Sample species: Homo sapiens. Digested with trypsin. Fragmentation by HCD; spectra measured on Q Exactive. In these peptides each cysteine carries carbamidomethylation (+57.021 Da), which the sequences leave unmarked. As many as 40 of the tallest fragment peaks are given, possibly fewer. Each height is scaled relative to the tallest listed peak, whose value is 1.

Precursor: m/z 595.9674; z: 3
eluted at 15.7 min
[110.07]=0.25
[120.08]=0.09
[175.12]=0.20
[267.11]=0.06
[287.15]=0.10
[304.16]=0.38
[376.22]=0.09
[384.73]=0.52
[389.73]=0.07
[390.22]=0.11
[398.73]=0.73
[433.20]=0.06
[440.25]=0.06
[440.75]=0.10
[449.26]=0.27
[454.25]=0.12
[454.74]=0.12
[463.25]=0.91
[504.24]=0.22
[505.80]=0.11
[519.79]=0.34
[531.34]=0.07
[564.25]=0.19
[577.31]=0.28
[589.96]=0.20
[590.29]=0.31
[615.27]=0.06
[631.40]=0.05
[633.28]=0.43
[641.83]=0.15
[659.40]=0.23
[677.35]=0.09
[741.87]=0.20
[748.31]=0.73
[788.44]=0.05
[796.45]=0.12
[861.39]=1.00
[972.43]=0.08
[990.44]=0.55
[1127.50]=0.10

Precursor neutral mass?
1784.880 Da, the result of (m/z minus 1.00728) times 3.

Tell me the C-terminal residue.
R (arginine).

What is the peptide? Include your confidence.
1) FRKVQHELDEAEER (prob. 99%)

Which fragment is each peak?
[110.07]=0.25 imm. H
[120.08]=0.09 imm. F
[175.12]=0.20 y1
[267.11]=0.06 int. HE
[287.15]=0.10 b2-NH3
[304.16]=0.38 y2
[376.22]=0.09 ?
[384.73]=0.52 ?
[389.73]=0.07 b6-H2O^2
[390.22]=0.11 b6-NH3^2
[398.73]=0.73 b6^2
[433.20]=0.06 y3
[440.25]=0.06 ?
[440.75]=0.10 ?
[449.26]=0.27 ?
[454.25]=0.12 b7-H2O^2
[454.74]=0.12 b7-NH3^2
[463.25]=0.91 b7^2
[504.24]=0.22 y4
[505.80]=0.11 ?
[519.79]=0.34 b8^2
[531.34]=0.07 b4
[564.25]=0.19 y9^2
[577.31]=0.28 b9^2
[589.96]=0.20 prec-H2O^3
[590.29]=0.31 prec-NH3^3
[615.27]=0.06 y5-H2O
[631.40]=0.05 a5
[633.28]=0.43 y5
[641.83]=0.15 b10^2
[659.40]=0.23 b5
[677.35]=0.09 b11^2
[741.87]=0.20 b12^2
[748.31]=0.73 y6
[788.44]=0.05 ?
[796.45]=0.12 b6
[861.39]=1.00 y7
[972.43]=0.08 y8-H2O
[990.44]=0.55 y8
[1127.50]=0.10 y9